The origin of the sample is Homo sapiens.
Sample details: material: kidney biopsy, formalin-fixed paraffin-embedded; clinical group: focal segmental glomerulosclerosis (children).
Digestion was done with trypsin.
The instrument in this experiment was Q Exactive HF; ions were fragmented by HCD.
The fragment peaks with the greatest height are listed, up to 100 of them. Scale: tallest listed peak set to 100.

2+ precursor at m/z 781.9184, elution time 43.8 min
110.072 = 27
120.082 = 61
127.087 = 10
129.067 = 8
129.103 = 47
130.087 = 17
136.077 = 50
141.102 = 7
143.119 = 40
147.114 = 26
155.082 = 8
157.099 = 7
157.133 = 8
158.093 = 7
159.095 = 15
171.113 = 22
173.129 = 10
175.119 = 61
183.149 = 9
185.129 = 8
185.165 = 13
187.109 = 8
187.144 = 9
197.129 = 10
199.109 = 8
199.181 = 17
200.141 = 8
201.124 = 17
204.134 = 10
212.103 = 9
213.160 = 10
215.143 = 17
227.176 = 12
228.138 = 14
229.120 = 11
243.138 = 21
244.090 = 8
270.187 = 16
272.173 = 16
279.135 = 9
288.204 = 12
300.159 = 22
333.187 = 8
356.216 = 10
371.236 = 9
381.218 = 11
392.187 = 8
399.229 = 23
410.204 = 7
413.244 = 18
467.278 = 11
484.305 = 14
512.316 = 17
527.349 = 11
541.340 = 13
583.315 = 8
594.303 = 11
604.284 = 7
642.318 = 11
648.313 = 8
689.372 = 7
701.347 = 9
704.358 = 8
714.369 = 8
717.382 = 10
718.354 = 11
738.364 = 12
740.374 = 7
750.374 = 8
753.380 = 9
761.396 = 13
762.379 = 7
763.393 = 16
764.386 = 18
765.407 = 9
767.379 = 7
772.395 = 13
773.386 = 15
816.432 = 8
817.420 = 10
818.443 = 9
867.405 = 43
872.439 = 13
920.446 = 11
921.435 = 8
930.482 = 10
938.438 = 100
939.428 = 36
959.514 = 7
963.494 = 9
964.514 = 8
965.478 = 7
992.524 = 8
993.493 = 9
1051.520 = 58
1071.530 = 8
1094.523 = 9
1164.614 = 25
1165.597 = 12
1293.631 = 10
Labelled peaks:
  175.119 y1 +R
  333.187 y3 +AS
  594.303 y5 +NF
  867.405 y7 +SE[+57.0215]
  938.438 y8 +A
  1051.520 y9 +I
  1164.614 y10 +L
  1293.631 y11 +E
  157.099 b2 +VG
  270.187 b3 +L
  399.229 b4 +E
  512.316 b5 +L
  158.093 y1-17
  381.218 b4-18
  129.103 a2
  773.386 precursor-17^2
  300.159 int. GLE
  413.244 int. GLEL
  120.082 imm. F
Call: VGLELIASE[+57.0215]NFASR
Probability correct: 75%
Also possible: something unlisted, probability 25%
Measured neutral mass: 1561.822 Da